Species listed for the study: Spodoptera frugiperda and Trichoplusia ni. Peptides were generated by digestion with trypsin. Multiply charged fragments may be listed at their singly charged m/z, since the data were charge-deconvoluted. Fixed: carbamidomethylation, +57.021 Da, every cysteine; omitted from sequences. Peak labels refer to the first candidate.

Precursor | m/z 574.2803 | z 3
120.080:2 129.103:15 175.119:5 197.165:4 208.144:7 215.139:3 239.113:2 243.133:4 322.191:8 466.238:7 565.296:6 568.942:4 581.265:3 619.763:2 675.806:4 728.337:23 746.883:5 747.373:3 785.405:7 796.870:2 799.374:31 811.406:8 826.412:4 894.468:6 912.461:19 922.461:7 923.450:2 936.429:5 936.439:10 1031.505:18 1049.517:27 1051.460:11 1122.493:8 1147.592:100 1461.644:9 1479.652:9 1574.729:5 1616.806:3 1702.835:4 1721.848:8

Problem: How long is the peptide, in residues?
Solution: Its length is 14 residues.

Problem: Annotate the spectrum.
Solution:
* 175.12 = y1
* 466.24 = y3
* 581.27 = y4
* 728.34 = y5
* 799.37 = y6
* 936.43 = y7
* 1051.46 = y8
* 1122.49 = y9
* 675.81 = y11^2
* 1479.65 = y12
* 796.87 = y13^2
* 785.41 = b7
* 922.46 = b8
* 1461.64 = y12-H2O
* 1574.73 = y13-H2O
* 894.47 = a8
* 120.08 = imm(F)

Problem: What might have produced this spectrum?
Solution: KLEIDAN[Deamidated]HAFDQYR
P(correct): 0.99

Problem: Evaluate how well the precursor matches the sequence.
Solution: Against the calculated m/z of 574.2812, the error is -1.5 ppm.

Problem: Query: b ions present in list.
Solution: b7 and b8.